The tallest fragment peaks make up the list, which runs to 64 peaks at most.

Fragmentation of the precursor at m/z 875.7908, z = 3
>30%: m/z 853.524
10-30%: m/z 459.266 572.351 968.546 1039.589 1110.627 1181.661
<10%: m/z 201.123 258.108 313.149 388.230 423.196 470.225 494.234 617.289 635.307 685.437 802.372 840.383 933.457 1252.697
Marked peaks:
388.230	y4
459.266	y5 +A
572.351	y6 +L
685.437	y7 +L
853.524	y9 +PA
968.546	y10 +D
1039.589	y11 +A
1110.627	y12 +A
1181.661	y13 +A
1252.697	y14 +A
201.123	b2 +SL
635.307	b6
470.225	b5-H2O
617.289	b6-H2O
802.372	b9-H2O
258.108	int AAD
313.149	int GPGT
Likeliest peptide: SLESAFGAGIGPGTGAAAAADPALLAAAAR, probability 0.90
Mods: none
Monoisotopic mass: 2624.3558 Da
Error: -2.0 ppm
Matched intensity: 95%
Bonds covered: 12 of 29
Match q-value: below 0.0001
From protein: Uncharacterized protein (CHLRE_08g381450v5, A0A2K3DI34)
Organism: Chlamydomonas reinhardtii
Precursor neutral mass: 2624.351 Da
Order not shown by the fragments: S1-L2, E3-F6, G7-A16, P22-A23, A27-R30

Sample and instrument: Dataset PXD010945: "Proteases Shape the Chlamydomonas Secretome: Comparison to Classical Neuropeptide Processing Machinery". The sample derives from Chlamydomonas reinhardtii. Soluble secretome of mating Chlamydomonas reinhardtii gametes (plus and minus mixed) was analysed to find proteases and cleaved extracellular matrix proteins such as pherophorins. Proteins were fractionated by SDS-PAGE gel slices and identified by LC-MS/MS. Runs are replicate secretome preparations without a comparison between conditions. Digestion protease: trypsin. Data acquired on Orbitrap Fusion.